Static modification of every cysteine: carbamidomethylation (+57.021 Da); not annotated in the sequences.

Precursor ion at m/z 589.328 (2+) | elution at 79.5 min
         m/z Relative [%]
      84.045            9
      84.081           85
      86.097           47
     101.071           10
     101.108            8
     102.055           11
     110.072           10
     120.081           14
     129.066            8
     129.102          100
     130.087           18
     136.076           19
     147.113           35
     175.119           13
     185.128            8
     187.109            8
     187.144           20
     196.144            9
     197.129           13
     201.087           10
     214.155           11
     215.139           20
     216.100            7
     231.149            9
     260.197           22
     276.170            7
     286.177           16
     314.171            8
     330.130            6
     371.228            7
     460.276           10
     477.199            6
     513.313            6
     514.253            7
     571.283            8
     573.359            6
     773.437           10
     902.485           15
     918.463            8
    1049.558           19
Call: KFEAEIAELK (prob. 99%)
Modified residues: none | Molecular formula: C54H88N12O17 | Theoretical neutral mass: 1176.6390 Da | Share of listed intensity explained: 68% | Bond coverage: 7 of 9 | Measured neutral mass: 1176.641 Da
Fragment ions: [(84.045, "imm(E-18)"), (84.081, "imm(K-17)"), (86.097, "imm(L/I)"), (101.108, "a1"), (102.055, "imm(E)"), (120.081, "imm(F)"), (129.102, "y1-18"), (130.087, "y1-17"), (147.113, "y1"), (260.197, "y2"), (276.170, "b2"), (314.171, "internal AEI"), (330.130, "internal EAE"), (371.228, "y3-18"), (460.276, "y4"), (477.199, "internal FEAE"), (573.359, "y5"), (773.437, "y7"), (902.485, "y8"), (918.463, "b8"), (1049.558, "y9")]

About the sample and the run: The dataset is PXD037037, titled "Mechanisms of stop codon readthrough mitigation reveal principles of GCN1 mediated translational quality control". Organisms in this study: Caenorhabditis elegans and Homo sapiens. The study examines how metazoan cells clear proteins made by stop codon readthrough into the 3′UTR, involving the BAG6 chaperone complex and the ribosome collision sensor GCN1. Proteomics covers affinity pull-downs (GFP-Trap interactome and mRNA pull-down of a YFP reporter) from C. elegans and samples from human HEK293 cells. Digestion was done with trypsin. Instrument: Q Exactive HF (fragmentation by HCD).